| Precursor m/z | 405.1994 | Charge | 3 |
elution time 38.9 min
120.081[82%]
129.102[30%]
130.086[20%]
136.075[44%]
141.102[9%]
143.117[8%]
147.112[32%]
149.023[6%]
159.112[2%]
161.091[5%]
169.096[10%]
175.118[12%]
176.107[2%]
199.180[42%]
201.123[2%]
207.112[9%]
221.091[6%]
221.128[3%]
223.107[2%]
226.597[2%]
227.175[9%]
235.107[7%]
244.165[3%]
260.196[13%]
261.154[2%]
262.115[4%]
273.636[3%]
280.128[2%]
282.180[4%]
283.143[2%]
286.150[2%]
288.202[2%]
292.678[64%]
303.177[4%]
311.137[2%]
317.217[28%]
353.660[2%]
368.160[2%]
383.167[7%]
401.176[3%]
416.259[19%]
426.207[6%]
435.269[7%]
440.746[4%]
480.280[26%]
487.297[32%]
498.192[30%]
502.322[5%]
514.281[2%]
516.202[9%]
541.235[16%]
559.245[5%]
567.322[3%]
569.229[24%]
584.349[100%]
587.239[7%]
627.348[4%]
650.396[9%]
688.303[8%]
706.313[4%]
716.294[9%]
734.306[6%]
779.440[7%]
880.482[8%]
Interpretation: EDRDAFYGLK
Conf.: secure
Other candidates: nothing close
Mods: none | Monoisotopic mass: 1212.5775 Da | Bond coverage: 7 of 9 | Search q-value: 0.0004 | Protein match: Chitin synthase 3 (CHS3, P29465) | Protein positions: 348-357 | Protein's organism: Saccharomyces cerevisiae
Interpreted peaks: y1 (147.112); y2 (260.196); y3 (317.217); y3++ (159.112); y4 (480.280); y5 (627.348); b3 (401.176); b4 (516.202); b5 (587.239); b6 (734.306); y1-H2O (129.102); y1-NH3 (130.086); b3-H2O (383.167); b4-H2O (498.192); b5-H2O (569.229); b6-H2O (716.294); a5 (559.245); a6 (706.313); internal YG (221.091); internal FY-CO (283.143); internal FY (311.137); internal FYG (368.160); imm. F (120.081); imm. Y (136.075)

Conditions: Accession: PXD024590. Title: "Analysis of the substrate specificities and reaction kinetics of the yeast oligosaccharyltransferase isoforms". This one is from Saccharomyces cerevisiae. Protease used: trypsin. For these measurements the instrument was Q Exactive and fragmentation was done by HCD.